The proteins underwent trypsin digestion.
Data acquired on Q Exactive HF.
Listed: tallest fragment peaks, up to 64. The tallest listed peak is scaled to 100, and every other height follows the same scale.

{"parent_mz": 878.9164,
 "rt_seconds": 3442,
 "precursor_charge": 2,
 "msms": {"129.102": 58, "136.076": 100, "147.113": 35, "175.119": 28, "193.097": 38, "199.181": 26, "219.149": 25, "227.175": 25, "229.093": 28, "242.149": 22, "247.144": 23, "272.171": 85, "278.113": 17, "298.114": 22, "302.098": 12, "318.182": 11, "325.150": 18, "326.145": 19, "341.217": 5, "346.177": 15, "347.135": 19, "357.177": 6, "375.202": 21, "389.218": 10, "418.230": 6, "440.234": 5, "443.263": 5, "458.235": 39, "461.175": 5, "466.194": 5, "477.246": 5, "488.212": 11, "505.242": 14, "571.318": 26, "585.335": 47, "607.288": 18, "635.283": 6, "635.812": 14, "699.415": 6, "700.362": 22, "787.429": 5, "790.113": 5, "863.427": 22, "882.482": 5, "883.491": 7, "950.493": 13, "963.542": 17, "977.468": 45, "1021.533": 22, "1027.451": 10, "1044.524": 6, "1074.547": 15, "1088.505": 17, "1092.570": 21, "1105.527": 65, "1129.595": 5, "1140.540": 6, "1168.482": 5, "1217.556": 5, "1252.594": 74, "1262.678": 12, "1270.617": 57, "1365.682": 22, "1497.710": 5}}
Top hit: GYGNLFQNYEIGEPR (prob. 99%)
Modifications: none; Calculated monoisotopic mass: 1755.8216 Da; Error: -1.9 ppm; Matched intensity: 49%; Backbone bonds with an ion: 11 of 14; Residues the ladder does not order: G1-G3, G12-E13
Ions assigned: 136.076 = Y immonium; 272.171 = y_2; 1252.594 = y_10; 1105.527 = y_9; 977.468 = y_8; 458.235 = y_4; 193.097 = a_2; 175.119 = y_1; 571.318 = y_5; 863.427 = y_7; 1365.682 = y_11; 700.362 = y_6; 375.202 = internal-NLF; 1088.505 = y_9-NH3; 278.113 = b_3; 505.242 = b_5; 488.212 = b_5-NH3; 389.218 = internal-LFQ; 635.283 = b_6-NH3; 477.246 = a_5